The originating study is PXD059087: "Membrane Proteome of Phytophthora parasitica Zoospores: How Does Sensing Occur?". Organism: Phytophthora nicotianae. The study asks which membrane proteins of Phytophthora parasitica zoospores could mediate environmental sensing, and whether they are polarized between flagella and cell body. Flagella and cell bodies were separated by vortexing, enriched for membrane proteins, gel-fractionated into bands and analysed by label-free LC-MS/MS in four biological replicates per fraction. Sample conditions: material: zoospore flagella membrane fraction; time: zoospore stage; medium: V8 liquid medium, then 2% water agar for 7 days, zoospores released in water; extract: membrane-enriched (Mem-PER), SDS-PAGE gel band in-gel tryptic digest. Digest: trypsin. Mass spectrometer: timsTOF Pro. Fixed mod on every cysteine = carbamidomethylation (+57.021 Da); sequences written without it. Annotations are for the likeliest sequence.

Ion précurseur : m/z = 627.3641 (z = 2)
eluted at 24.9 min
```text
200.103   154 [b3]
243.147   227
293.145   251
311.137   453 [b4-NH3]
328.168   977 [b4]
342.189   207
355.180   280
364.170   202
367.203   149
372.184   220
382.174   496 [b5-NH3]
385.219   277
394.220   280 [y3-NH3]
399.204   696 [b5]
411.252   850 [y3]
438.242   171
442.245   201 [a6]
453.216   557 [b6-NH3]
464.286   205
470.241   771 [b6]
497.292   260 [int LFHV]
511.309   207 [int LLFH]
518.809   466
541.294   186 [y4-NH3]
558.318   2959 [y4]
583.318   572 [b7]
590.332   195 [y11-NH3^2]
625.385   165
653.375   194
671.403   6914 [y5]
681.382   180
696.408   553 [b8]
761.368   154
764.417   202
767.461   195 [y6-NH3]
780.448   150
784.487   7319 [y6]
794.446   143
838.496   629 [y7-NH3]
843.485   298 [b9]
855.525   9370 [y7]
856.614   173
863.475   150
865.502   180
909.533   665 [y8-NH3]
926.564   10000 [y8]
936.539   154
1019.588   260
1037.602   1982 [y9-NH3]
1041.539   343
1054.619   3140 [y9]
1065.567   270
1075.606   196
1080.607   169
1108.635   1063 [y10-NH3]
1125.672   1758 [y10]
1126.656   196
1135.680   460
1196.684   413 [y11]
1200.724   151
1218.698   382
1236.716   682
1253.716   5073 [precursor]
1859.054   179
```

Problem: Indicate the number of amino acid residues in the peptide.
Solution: 12 residues.

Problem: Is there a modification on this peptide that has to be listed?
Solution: No, none to report.

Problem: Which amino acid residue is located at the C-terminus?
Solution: Arginine, symbol R.

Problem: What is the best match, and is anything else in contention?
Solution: GAAQAALLFHVR (99%)